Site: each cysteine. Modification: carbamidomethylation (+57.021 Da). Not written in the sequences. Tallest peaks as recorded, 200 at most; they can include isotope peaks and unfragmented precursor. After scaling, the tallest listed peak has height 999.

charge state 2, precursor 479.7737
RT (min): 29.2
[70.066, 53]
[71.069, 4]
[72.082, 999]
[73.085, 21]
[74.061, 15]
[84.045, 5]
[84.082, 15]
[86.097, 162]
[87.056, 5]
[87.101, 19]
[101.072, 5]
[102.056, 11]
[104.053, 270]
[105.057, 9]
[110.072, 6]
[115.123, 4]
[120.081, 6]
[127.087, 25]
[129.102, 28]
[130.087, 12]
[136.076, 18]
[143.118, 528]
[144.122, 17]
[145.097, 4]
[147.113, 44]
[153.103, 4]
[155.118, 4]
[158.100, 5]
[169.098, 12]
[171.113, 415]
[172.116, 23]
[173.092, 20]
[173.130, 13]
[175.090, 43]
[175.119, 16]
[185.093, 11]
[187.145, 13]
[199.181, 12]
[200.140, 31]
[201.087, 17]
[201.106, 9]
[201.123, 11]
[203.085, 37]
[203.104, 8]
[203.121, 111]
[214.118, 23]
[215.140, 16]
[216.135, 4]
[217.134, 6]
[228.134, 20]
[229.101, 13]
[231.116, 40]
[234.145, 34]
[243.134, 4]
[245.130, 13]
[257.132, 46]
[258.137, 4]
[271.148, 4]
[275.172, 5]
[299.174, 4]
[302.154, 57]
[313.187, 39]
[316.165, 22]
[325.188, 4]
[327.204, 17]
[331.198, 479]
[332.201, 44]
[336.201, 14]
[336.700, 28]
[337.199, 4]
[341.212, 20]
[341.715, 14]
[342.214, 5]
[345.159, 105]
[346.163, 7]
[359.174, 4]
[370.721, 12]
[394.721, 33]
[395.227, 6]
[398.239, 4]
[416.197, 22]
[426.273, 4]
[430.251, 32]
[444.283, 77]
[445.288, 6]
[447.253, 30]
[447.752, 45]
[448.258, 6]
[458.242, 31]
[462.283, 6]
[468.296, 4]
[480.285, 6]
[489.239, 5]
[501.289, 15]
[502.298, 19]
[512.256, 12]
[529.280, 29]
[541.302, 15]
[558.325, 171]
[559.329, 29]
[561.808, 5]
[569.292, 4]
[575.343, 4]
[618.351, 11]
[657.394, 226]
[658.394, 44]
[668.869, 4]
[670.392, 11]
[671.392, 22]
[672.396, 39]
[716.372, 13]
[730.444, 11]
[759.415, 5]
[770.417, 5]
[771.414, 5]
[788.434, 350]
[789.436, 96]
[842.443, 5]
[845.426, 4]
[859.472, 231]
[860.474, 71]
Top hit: VAMVNLPSK, probability 99%
PTMs: none | Theoretical neutral mass: 957.5317 Da | Precursor mass error: +1.2 ppm | Share of listed intensity explained: 86% | Protein: Cupin domain-containing protein (GPY51_11980, A0A6L9JN38) | Measured neutral mass: 957.533 Da
Ions assigned: 70.07 -> imm(P); 71.07 -> imm(P) isotope; 72.08 -> imm(V); 73.09 -> imm(V) isotope; 84.08 -> imm(K-NH3); 86.10 -> imm(L/I); 87.06 -> imm(N); 87.10 -> imm(L/I) isotope; 104.05 -> imm(M); 105.06 -> imm(M) isotope; 129.10 -> y1-H2O; 130.09 -> y1-NH3; 143.12 -> a2; 144.12 -> a2 isotope; 147.11 -> y1; 153.10 -> b2-H2O; 171.11 -> b2; 172.12 -> b2 isotope; 175.09 -> internal AM-CO; 185.09 -> internal PS; 200.14 -> internal NL-CO; 203.09 -> internal AM; 203.12 -> internal MV-CO; 214.12 -> internal VN; 216.14 -> y2-H2O; 228.13 -> internal NL; 231.12 -> internal MV; 234.15 -> y2; 302.15 -> b3; 313.19 -> y3-H2O; 325.19 -> internal NLP; 327.20 -> internal VNL; 331.20 -> y3; 332.20 -> y3 isotope; 345.16 -> internal MVN; 346.16 -> internal MVN isotope; 394.72 -> y7++; 395.23 -> y7++ isotope; 416.20 -> internal AMVN; 426.27 -> y4-H2O; 444.28 -> y4; 445.29 -> y4 isotope; 458.24 -> internal MVNL; 541.30 -> y5-NH3; 558.33 -> y5; 559.33 -> y5 isotope; 657.39 -> y6; 658.39 -> y6 isotope; 770.42 -> y7-H2O; 771.41 -> y7-NH3; 788.43 -> y7; 789.44 -> y7 isotope; 842.44 -> y8-NH3; 859.47 -> y8; 860.47 -> y8 isotope

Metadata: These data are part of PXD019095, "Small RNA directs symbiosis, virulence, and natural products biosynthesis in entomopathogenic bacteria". Derived from Photorhabdus laumondii. Enzyme used for proteolysis: trypsin. The instrument was Q Exactive.